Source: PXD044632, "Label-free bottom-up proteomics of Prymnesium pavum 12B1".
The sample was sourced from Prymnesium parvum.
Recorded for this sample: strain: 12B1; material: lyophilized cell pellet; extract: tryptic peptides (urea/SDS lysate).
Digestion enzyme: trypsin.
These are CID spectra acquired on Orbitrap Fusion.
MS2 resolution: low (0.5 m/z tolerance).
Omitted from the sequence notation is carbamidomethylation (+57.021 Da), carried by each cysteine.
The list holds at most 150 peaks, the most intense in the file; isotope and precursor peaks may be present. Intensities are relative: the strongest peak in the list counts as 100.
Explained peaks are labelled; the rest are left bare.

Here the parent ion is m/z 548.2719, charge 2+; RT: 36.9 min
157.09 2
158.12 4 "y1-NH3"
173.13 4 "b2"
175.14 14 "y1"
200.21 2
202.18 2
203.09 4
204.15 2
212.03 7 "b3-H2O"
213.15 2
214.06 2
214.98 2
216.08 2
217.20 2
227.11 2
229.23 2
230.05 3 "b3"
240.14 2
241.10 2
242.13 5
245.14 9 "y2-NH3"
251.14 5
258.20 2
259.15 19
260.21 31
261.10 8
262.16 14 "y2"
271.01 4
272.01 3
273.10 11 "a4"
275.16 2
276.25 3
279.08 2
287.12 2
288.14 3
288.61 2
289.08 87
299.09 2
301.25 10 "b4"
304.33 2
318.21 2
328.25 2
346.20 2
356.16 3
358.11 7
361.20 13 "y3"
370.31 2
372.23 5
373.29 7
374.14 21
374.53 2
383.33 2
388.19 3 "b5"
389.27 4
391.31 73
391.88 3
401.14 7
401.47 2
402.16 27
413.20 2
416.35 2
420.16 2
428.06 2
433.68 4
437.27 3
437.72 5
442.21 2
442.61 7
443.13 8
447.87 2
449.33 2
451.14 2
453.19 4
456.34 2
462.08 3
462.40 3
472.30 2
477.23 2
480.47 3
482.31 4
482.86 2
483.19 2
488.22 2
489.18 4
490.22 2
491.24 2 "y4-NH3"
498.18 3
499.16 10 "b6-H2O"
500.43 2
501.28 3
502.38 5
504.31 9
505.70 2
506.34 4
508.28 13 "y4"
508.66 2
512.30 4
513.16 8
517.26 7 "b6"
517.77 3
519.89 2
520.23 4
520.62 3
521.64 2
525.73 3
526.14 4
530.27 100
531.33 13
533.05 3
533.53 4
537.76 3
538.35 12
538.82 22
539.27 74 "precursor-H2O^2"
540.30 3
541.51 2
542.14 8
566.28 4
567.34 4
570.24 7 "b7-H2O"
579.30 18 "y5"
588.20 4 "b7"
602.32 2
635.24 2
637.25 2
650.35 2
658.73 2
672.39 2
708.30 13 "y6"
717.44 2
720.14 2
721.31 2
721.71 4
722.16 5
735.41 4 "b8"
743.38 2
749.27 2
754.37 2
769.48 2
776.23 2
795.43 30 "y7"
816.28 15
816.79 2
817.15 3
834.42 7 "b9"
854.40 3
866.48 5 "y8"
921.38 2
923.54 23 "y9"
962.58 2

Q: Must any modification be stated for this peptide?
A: No reportable modification.

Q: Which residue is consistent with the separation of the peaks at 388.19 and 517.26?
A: The peaks are 129.07 apart, matching glutamate (E) with residue mass 129.04.

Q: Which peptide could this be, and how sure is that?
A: ATGASEAFVSR (confident)

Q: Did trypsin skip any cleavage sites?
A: No missed sites.